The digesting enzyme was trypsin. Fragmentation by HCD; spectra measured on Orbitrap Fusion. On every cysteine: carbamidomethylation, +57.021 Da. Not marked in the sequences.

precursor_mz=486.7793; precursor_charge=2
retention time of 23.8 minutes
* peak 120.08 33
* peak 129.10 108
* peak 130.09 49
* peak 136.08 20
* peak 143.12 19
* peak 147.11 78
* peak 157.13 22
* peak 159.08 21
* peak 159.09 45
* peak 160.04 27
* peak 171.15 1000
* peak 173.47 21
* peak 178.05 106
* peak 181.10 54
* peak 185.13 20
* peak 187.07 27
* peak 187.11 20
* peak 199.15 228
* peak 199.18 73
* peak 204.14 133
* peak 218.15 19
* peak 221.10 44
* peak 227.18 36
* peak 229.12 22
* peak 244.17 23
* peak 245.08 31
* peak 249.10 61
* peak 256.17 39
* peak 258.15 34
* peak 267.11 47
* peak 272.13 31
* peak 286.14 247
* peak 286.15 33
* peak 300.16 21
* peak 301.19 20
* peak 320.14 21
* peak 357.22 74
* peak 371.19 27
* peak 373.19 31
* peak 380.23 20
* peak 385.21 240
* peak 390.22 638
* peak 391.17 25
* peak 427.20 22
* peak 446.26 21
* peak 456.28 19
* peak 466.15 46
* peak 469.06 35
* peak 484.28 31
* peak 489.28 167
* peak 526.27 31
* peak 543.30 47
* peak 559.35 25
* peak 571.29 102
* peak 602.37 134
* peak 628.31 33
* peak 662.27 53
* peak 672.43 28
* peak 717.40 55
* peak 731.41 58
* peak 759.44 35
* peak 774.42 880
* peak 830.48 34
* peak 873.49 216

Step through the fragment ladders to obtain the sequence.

The precursor at m/z 486.7793, charge 2+, has a neutral mass of 971.544 Da.

Stepping through the y ions from the C-terminus, beginning from water plus a proton (19.018):
y1 147.11: +128.09 = K
y2 204.14: +57.03 = G
y3 390.22: +186.08 = W
y4 489.28: +99.06 = V
y5 602.37: +113.09 = L/I
y6 717.40: +115.03 = D
y7 774.42: +57.02 = G
y8 873.49: +99.07 = V
From the final y ion to the whole peptide (MH+): 99.06 = V

The b ions, taken from the N-terminus, build up from a proton (1.007):
b2 199.15: +198.14 = tentatively V + V
b3 256.17: +57.02 = G
b4 371.19: +115.02 = D
b5 484.28: +113.09 = L/I

Answer: the peptide is VVGDIVWGK, with calculated mass 971.544 Da. These steps cannot tell L from I.

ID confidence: 0.99
Explained peaks: a2 at 171.15, y7 at 774.42, y3 at 390.22, internal-GDI at 286.14, internal-VGDI at 385.21, b2 at 199.15, y8 at 873.49, y4 at 489.28, y5 at 602.37, y2 at 204.14, y1-H2O at 129.10, y1 at 147.11, y6 at 717.40, y1-NH3 at 130.09, imm W at 159.09, b3 at 256.17, internal-VW at 286.15, internal-VGD at 272.13, b5 at 484.28, y3-NH3 at 373.19, b4 at 371.19, internal-DI at 229.12, y2-NH3 at 187.11, a5 at 456.28